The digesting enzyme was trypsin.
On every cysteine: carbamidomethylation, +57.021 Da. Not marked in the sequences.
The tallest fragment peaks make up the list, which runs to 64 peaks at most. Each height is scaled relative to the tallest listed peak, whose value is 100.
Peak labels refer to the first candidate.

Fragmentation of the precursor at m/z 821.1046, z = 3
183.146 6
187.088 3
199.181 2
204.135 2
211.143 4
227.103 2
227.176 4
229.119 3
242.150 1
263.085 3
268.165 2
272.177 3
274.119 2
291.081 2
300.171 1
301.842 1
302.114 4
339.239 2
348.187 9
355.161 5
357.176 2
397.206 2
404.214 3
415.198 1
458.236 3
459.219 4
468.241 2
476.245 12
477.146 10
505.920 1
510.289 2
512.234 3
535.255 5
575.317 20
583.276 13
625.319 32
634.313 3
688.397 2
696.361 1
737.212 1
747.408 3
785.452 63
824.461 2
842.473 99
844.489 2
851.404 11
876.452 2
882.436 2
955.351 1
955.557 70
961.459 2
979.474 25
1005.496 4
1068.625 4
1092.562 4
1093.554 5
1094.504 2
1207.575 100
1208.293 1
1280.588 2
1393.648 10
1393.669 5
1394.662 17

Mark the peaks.
204.135 (y(2)); 348.187 (y(4)); 476.245 (y(5)); 575.317 (y(6)); 688.397 (y(7)); 785.452 (y(8)); 842.473 (y(9)); 955.557 (y(10)); 1068.625 (y(11)); 211.143 (b(2)); 397.206 (b(4)); 510.289 (b(5)); 625.319 (b(6)); 851.404 (b(8)); 979.474 (b(9)); 1092.562 (b(10)); 1207.575 (b(11)); 1393.669 (b(12)); 458.236 (y(5)-18); 459.219 (y(5)-17); 824.461 (y(9)-18); 961.459 (b(9)-18); 183.146 (a(2)); 199.181 (internal IL-28); 227.103 (internal PE); 227.176 (internal IL); 229.119 (internal DL); 242.150 (internal QL); 268.165 (internal LGP); 272.177 (internal WI-28); 274.119 (internal DW-28); 300.171 (internal WI); 302.114 (internal DW); 355.161 (internal PEQ); 357.176 (internal QLD); 415.198 (internal LDW); 468.241 (internal PEQL); 512.234 (internal PADLD); 583.276 (internal PEQLD)

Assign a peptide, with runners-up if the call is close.
LPADLDPEQLDWILGPIVQSGGK, very strong, 99%